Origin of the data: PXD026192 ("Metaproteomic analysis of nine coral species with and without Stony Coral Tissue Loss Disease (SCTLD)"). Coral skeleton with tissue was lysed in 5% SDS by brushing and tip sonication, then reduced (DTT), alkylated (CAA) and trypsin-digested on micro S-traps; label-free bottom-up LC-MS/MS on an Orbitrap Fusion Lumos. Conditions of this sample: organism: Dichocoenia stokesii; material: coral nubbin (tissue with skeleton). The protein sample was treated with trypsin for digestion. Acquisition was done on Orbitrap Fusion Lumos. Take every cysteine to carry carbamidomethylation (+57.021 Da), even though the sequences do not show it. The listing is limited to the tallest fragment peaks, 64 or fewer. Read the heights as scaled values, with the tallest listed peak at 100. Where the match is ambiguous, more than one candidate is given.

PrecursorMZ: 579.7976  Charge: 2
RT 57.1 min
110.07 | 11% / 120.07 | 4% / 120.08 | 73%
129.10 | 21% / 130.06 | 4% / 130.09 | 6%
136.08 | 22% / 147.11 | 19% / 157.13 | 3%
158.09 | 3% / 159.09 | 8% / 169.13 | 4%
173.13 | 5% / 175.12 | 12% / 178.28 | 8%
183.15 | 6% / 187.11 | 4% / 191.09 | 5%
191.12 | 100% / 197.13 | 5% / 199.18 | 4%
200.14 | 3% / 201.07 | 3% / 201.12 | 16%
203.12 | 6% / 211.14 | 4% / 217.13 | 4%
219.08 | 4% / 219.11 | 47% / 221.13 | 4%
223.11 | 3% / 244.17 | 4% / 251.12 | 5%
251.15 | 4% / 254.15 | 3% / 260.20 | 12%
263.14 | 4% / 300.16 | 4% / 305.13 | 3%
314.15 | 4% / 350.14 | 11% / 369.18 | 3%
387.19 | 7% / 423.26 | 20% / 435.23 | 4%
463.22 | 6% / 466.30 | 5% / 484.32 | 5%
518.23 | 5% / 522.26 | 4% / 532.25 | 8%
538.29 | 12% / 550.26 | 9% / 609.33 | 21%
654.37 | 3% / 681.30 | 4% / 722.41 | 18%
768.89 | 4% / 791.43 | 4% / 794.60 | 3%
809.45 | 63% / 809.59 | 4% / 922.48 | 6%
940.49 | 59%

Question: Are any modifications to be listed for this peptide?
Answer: Nope.

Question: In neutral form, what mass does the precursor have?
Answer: It comes to 1157.581 Da, via (m/z − 1.00728) × 2.

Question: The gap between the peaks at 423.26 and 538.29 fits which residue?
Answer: The spacing comes out at 115.03. That corresponds to aspartate (D), residue mass 115.03.

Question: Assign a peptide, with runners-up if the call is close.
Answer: AFMSLADYLK
Certainty: 99%

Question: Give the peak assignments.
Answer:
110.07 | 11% [none] / 120.07 | 4% [none] / 120.08 | 73% [Imm-F]
129.10 | 21% [y1-H2O+] / 130.06 | 4% [none] / 130.09 | 6% [y1-NH3+]
136.08 | 22% [Imm-Y] / 147.11 | 19% [y1+] / 157.13 | 3% [none]
158.09 | 3% [none] / 159.09 | 8% [none] / 169.13 | 4% [none]
173.13 | 5% [internal SL-CO] / 175.12 | 12% [none] / 178.28 | 8% [none]
183.15 | 6% [none] / 187.11 | 4% [none] / 191.09 | 5% [internal MS-CO]
191.12 | 100% [a2+] / 197.13 | 5% [none] / 199.18 | 4% [none]
200.14 | 3% [none] / 201.07 | 3% [internal MS-H2O] / 201.12 | 16% [internal SL]
203.12 | 6% [none] / 211.14 | 4% [none] / 217.13 | 4% [none]
219.08 | 4% [internal MS] / 219.11 | 47% [b2+] / 221.13 | 4% [none]
223.11 | 3% [none] / 244.17 | 4% [none] / 251.12 | 5% [none]
251.15 | 4% [none] / 254.15 | 3% [none] / 260.20 | 12% [y2+]
263.14 | 4% [none] / 300.16 | 4% [internal LAD] / 305.13 | 3% [none]
314.15 | 4% [none] / 350.14 | 11% [internal ADY] / 369.18 | 3% [none]
387.19 | 7% [internal SLAD] / 423.26 | 20% [y3+] / 435.23 | 4% [none]
463.22 | 6% [internal LADY] / 466.30 | 5% [none] / 484.32 | 5% [none]
518.23 | 5% [none] / 522.26 | 4% [none] / 532.25 | 8% [none]
538.29 | 12% [y4+] / 550.26 | 9% [none] / 609.33 | 21% [y5+]
654.37 | 3% [none] / 681.30 | 4% [none] / 722.41 | 18% [y6+]
768.89 | 4% [none] / 791.43 | 4% [y7-H2O+] / 794.60 | 3% [none]
809.45 | 63% [y7+] / 809.59 | 4% [none] / 922.48 | 6% [y8-H2O+]
940.49 | 59% [y8+]

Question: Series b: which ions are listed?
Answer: b2.

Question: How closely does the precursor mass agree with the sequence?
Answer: The m/z should be 579.7968 in theory, so the error is +1.3 ppm.